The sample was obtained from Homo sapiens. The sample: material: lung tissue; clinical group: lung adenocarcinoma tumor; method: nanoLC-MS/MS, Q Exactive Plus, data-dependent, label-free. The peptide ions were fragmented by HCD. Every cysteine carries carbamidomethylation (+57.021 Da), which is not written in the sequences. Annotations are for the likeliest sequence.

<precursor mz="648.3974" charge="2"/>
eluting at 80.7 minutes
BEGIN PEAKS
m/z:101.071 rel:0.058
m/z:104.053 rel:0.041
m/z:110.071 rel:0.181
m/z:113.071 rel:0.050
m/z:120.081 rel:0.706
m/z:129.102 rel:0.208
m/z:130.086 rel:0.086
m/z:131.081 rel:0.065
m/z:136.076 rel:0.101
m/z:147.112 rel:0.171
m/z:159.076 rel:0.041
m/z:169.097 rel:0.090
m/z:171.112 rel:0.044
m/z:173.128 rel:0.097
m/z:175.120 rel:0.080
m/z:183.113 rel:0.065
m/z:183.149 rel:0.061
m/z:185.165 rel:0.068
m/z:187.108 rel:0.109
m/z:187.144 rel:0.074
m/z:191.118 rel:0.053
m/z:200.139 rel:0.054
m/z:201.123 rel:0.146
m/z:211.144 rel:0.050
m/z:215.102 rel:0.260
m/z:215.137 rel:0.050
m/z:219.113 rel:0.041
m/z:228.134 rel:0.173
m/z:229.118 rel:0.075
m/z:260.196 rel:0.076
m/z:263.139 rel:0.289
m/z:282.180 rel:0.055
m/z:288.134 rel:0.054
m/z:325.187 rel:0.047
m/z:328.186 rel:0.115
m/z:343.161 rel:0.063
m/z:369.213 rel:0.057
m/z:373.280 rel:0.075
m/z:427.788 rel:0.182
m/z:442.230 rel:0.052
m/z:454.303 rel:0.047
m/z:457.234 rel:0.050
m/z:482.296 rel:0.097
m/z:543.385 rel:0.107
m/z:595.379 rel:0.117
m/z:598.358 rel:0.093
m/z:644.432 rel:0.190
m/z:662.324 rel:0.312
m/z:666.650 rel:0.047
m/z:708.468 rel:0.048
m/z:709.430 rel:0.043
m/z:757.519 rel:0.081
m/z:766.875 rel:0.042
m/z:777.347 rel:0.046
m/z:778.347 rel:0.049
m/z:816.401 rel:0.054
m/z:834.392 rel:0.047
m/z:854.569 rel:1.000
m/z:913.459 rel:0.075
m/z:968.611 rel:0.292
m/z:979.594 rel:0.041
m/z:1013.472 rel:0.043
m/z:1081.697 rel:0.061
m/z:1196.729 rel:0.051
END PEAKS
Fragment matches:
y1-18: 129.10
y1-17: 130.09
y1: 147.11
a2: 187.11
b2: 215.10
y2: 260.20
INP internal: 325.19
b3: 328.19
DIN internal: 343.16
PLTG internal: 369.21
y3: 373.28
y8^2: 427.79
b4: 442.23
PLTGI internal: 482.30
y5: 543.39
PLTGII internal: 595.38
y6: 644.43
y7: 757.52
y8: 854.57
y9: 968.61
y10: 1081.70
y11: 1196.73
Potential peptides:
- VDINPLTGIILK | firm
Elemental formula: C60H106N14O17 | Share of listed intensity explained: 47% | Backbone bonds with an ion: 10 of 11 | Taxon: Homo sapiens | Neutral mass: 1294.780 Da